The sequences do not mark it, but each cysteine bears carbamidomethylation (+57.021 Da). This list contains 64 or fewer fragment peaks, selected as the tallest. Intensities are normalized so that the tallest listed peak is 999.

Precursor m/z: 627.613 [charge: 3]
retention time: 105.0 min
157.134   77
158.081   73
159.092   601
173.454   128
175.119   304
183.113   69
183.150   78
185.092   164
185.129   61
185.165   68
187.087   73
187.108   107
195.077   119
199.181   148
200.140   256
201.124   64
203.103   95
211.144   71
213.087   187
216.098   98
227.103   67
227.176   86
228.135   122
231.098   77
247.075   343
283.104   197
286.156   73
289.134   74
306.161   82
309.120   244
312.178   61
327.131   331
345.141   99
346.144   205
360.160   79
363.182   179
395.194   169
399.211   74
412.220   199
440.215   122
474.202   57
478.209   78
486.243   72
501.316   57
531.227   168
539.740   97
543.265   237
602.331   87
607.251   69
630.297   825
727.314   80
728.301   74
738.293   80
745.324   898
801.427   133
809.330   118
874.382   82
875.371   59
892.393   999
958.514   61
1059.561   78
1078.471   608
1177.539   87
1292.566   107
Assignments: {"175.119": "y1 +R", "312.178": "y2 +H", "399.211": "y3 +S", "486.243": "y4 +S", "543.265": "y5 +G", "630.297": "y6 +S", "745.324": "y7 +D", "892.393": "y8 +F", "1078.471": "y9 +W", "539.740": "y9^2", "1177.539": "y10 +V", "1292.566": "y11 +D", "231.098": "b2 +ET", "345.141": "b3 +N", "727.314": "y7-18", "728.301": "y7-17", "874.382": "y8-18", "875.371": "y8-17", "531.227": "y9-17^2", "213.087": "b2-18", "327.131": "b3-18", "440.215": "b4-18", "203.103": "a2", "200.140": "int. NI-28", "216.098": "int. TN", "228.135": "int. NI", "247.075": "int. MD", "286.156": "int. VW", "346.144": "int. MDV", "360.160": "int. IMD", "474.202": "int. NIMD", "159.092": "W immonium"}
Proposed peptides:
#1 ETNIMDVWFDSGSSHR, 99%
PTMs: none; Chemical formula: C80H117N23O28S; Intensity explained: 69%; Source protein: Isoleucine--tRNA ligase (ileS, Q8RH47); Neutral mass: 1879.817 Da; Order not fixed by the main ion series: E1-T2, I4-M5

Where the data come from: Sample origin: Fusobacterium nucleatum subsp. nucleatum ATCC 23726. Protease used: trypsin. Setup: Orbitrap Fusion, HCD.